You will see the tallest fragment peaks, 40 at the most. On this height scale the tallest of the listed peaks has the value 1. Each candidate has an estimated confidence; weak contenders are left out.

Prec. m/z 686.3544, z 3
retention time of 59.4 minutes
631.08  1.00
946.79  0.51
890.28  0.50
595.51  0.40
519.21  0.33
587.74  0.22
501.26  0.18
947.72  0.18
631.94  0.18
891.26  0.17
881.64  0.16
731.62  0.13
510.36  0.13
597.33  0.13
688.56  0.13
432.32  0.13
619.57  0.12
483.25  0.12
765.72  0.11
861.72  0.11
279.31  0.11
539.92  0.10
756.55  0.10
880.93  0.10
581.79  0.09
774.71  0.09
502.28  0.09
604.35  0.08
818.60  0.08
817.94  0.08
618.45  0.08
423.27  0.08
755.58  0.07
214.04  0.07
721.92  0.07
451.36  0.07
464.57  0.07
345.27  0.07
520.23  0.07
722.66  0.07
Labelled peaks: 279.31 is y2, 423.27 is y4, 464.57 is b6 2+, 510.36 is y5, 595.51 is b8 2+, 597.33 is y6, 618.45 is b3, 631.08 is b9 2+, 721.92 is b11-H2O 2+, 755.58 is b4, 765.72 is b12-H2O 2+, 774.71 is b12 2+, 817.94 is b13 2+, 861.72 is b14 2+, 880.93 is b15-H2O 2+, 890.28 is b15 2+, 946.79 is b16 2+
Assignment: [iTRAQ8plex]-SLLHGDFDALSSSSGLF 99%
PTMs: an iTRAQ 8-plex tag on the N-terminus | Theoretical neutral mass: 2056.0420 Da | Error: -0.3 ppm | Peptide ends: one end was not made by the enzyme

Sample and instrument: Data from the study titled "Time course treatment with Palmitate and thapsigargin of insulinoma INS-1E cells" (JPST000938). The biological source of the sample is Rattus rattus. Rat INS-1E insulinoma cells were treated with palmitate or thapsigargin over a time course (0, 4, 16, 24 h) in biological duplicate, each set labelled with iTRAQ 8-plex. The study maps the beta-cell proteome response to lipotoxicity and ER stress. Proteins were subjected to digestion with trypsin. Fragmentation was carried out by CID, with LTQ Orbitrap Velos as the instrument. Fragment tolerance: 0.5 m/z.